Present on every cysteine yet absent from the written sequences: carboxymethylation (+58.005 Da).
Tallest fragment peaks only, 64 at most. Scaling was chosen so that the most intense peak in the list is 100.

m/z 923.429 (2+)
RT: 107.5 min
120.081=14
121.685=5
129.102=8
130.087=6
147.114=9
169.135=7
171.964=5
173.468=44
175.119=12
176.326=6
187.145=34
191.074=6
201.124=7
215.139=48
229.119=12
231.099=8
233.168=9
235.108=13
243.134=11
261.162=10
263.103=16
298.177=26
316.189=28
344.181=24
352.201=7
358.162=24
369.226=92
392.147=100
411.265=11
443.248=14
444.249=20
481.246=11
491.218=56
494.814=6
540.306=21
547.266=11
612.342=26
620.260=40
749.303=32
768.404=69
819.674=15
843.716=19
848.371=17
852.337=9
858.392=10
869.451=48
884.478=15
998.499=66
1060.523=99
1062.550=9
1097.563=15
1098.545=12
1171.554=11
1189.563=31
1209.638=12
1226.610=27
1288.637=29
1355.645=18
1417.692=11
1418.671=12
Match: (fo)-SFEVEEVETPNSTPPR - 80% or S(fo)FEVEEVETPNSTPPR - 5%
Positional isomers that this scan does not fully resolve.
Species: Homo sapiens
Ion assignments for the first candidate:
120.081=14 imm(F)
121.685=5 unassigned
129.102=8 unassigned
130.087=6 unassigned
147.114=9 unassigned
169.135=7 unassigned
171.964=5 unassigned
173.468=44 unassigned
175.119=12 y1
176.326=6 unassigned
187.145=34 unassigned
191.074=6 unassigned
201.124=7 internal EV-CO
215.139=48 unassigned
229.119=12 internal EV
231.099=8 internal ET
233.168=9 unassigned
235.108=13 a2
243.134=11 unassigned
261.162=10 unassigned
263.103=16 b2
298.177=26 unassigned
316.189=28 unassigned
344.181=24 unassigned
352.201=7 y3-NH3
358.162=24 internal EVE
369.226=92 y3
392.147=100 b3
411.265=11 unassigned
443.248=14 unassigned
444.249=20 unassigned
481.246=11 unassigned
491.218=56 b4
494.814=6 unassigned
540.306=21 unassigned
547.266=11 unassigned
612.342=26 unassigned
620.260=40 b5
749.303=32 b6
768.404=69 y7
819.674=15 unassigned
843.716=19 unassigned
848.371=17 b7
852.337=9 unassigned
858.392=10 unassigned
869.451=48 y8
884.478=15 unassigned
998.499=66 y9
1060.523=99 unassigned
1062.550=9 unassigned
1097.563=15 y10
1098.545=12 unassigned
1171.554=11 unassigned
1189.563=31 unassigned
1209.638=12 unassigned
1226.610=27 y11
1288.637=29 unassigned
1355.645=18 y12
1417.692=11 unassigned
1418.671=12 unassigned

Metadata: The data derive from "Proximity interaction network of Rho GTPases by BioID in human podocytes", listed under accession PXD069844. The origin of the sample is Homo sapiens. The sample: material: immortalized podocytes, streptavidin pulldown; treatment: BioID bait Rac1; genotype: nucleotide-free mutant. The digesting enzyme was trypsin. Mass spectrometer used: Orbitrap Fusion.